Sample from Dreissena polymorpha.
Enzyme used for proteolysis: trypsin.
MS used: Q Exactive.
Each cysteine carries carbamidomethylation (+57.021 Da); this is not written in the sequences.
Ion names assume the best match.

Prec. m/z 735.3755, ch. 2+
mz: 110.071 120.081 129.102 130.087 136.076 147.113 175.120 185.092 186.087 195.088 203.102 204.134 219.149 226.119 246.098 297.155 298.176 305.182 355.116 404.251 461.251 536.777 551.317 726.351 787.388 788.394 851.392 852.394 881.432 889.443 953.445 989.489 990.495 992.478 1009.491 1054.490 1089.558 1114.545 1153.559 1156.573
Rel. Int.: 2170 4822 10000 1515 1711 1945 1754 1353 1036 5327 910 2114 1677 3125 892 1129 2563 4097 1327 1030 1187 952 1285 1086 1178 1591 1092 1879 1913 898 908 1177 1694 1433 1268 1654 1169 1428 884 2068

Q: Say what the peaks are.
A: 120.08 imm(F), 129.10 y1-H2O+, 130.09 y1-NH3+, 147.11 y1+, 186.09 b2+, 204.13 y2+, 297.16 b3-NH3+, 305.18 y3+, 404.25 y4+, 461.25 b4+, 551.32 y5+, 881.43 y8+, 992.48 y9-NH3+, 1009.49 y9+, 1156.57 y10+

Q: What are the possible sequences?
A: ANKFQTNDFVTGK (99%)

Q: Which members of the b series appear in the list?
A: b2 and b4.

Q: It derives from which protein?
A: alpha-L-fucosidase (DPMN_005268, A0A9D4MPY1), residues 171 to 183.

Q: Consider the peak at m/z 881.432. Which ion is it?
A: The ion y8+ gives the peak at m/z 881.432; it corresponds to the last 8 residues (TNDFVTGK), charge 1+.